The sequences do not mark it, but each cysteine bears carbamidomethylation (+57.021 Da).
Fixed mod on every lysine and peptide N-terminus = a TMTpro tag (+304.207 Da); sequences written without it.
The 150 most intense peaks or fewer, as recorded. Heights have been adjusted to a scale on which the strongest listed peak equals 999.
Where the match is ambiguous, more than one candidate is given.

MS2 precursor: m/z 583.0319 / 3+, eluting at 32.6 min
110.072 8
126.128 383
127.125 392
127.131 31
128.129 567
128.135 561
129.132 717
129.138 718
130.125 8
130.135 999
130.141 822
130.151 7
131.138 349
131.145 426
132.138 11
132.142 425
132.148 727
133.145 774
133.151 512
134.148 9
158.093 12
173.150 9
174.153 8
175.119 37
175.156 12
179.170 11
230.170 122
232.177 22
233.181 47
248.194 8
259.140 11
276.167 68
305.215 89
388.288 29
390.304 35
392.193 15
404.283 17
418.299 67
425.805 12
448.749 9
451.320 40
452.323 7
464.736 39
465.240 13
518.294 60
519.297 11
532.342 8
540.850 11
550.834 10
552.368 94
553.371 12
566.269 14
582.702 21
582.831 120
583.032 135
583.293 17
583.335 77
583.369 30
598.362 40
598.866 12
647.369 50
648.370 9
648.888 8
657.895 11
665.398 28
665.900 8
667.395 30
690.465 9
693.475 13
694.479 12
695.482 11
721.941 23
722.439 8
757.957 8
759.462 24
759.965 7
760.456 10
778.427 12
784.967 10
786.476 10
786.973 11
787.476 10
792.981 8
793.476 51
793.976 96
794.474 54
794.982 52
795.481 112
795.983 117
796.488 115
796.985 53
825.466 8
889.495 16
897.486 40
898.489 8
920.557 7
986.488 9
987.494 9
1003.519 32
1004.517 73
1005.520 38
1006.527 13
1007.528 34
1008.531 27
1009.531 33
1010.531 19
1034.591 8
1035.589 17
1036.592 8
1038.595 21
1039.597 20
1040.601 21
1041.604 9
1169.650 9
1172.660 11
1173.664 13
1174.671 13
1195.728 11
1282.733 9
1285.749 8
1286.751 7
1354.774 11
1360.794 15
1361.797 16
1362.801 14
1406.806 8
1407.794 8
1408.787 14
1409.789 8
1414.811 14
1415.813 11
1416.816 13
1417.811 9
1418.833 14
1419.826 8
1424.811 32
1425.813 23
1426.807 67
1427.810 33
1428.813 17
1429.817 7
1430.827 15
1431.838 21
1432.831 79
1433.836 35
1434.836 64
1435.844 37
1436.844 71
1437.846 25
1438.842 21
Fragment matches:
126.128  reporter ion
127.125  reporter ion
127.131  reporter ion
128.129  reporter ion
128.135  reporter ion
129.132  reporter ion
129.138  reporter ion
130.135  reporter ion
130.141  reporter ion
131.138  reporter ion
131.145  reporter ion
132.138  reporter ion
132.142  reporter ion
132.148  reporter ion
133.145  reporter ion
133.151  reporter ion
134.148  reporter ion
305.215  tag ion
390.304  a1
418.299  b1
425.805  b2^2
451.320  y1
452.323  y1 13C
532.342  b4-17^2
540.850  b4^2
552.368  y2
553.371  y2 13C
583.032  p^3
583.369  p^3 13C
598.362  b5^2
598.866  b5^2 13C
648.888  b6^2
665.398  y6^2
665.900  y6^2 13C
667.395  y3
778.427  y4-18
897.486  y5
898.489  y5 13C
1195.728  b5
Interpretation: IKTEDTK
Posterior probability: 99%
Mods: only the fixed ones
Elemental formula: C59[13C]21H138N12[15N]6O23
Matched intensity: 76%
From protein: DNA topoisomerase 1 (TOP1, P11387)
Position in protein: 152-158
Protein's organism: Homo sapiens
Measured neutral mass: 1746.074 Da

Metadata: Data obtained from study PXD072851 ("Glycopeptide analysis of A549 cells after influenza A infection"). Sample details: organism: Homo sapiens; influenza A virus; strain: A549; material: cells; fraction: F13. The protease here was trypsin. Fragmentation | HCD.